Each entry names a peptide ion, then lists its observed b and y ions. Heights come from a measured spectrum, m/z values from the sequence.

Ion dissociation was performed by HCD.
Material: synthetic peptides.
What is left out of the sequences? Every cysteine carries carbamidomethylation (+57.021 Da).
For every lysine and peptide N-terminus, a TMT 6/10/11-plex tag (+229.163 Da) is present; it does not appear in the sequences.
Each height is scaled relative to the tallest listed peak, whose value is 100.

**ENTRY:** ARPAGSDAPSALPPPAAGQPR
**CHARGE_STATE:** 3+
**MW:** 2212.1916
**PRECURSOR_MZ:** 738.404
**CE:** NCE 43
peak_mz,INTENSITY,Ion
442.743,100.0,b(7)^2
890.484,82.0,y(9)
696.379,65.0,y(7)
570.304,64.0,b(10)^2
884.479,58.0,b(7)
793.432,55.0,y(8)
397.219,49.0,y(8)^2
526.788,29.0,b(9)^2
348.693,27.0,y(7)^2
605.823,24.0,b(11)^2
599.326,23.0,y(6)
478.262,21.0,b(8)^2
528.289,18.0,y(5)
272.172,16.0,y(2)
955.516,15.0,b(8)
1210.638,10.0,b(11)
457.308,8.0,b(2)
1139.601,7.0,b(10)
457.252,5.0,y(4)
445.746,4.0,y(9)^2
175.119,3.0,y(1)
301.207,3.0,b(1)
1003.568,3.0,y(10)
1258.690,3.0,y(13)
1323.722,3.0,b(12)

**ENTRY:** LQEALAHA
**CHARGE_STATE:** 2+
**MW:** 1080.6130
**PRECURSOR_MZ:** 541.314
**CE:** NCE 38
peak_mz,INTENSITY,Ion
671.393,100.0,b(4)
227.114,98.0,y(2)
784.477,87.0,b(5)
855.514,72.0,b(6)
600.355,51.0,b(3)
298.151,16.0,y(3)
343.254,16.0,b(1)
471.313,16.0,b(2)
496.790,4.0,b(7)^2
411.235,3.0,y(4)
482.272,2.0,y(5)

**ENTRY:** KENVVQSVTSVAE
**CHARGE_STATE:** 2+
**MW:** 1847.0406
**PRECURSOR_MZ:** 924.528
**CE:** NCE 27
peak_mz,INTENSITY,Ion
722.432,100.0,b(9)^2
851.001,96.5,b(12)^2
765.948,87.9,b(10)^2
671.908,75.9,b(8)^2
815.482,58.6,b(11)^2
622.374,46.6,b(7)^2
578.858,29.3,b(6)^2
1028.651,13.8,b(5)
1156.709,10.3,b(6)
219.098,8.6,y(2)
506.246,6.9,y(5)
929.582,6.9,b(4)
1342.809,6.9,b(8)
1243.741,5.2,b(7)
405.198,3.4,y(4)
587.428,3.4,b(1)
716.471,3.4,b(2)
148.060,1.7,y(1)
318.166,1.7,y(3)
820.405,1.7,y(8)
830.514,1.7,b(3)
1443.857,1.7,b(9)

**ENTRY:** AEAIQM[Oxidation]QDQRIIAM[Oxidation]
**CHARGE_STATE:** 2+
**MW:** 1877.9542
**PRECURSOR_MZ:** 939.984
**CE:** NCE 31
peak_mz,INTENSITY,Ion
747.418,100.0,y(6)
614.371,53.3,b(4)
821.943,53.3,b(12)^2
430.250,46.7,b(2)
501.287,40.0,b(3)
857.461,40.0,b(13)^2
1132.551,40.0,b(8)
742.430,33.3,b(5)
301.207,26.7,b(1)
765.401,20.0,b(11)^2
237.090,13.3,y(2)
708.859,13.3,b(10)^2
166.053,6.7,y(1)

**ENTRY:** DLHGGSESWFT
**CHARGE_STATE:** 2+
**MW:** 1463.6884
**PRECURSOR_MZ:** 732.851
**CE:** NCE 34
peak_mz,INTENSITY,Ion
506.749,100.0,b(8)^2
463.232,72.9,b(7)^2
398.711,47.3,b(6)^2
355.195,44.6,b(5)^2
345.197,36.5,b(1)
595.340,33.8,b(3)
458.281,32.4,b(2)
267.134,23.0,y(2)
925.458,10.8,b(7)
1012.490,10.8,b(8)
652.362,9.5,b(4)
709.383,9.5,b(5)
599.788,8.1,b(9)^2
796.415,5.4,b(6)
120.066,4.1,y(1)
1198.569,1.4,b(9)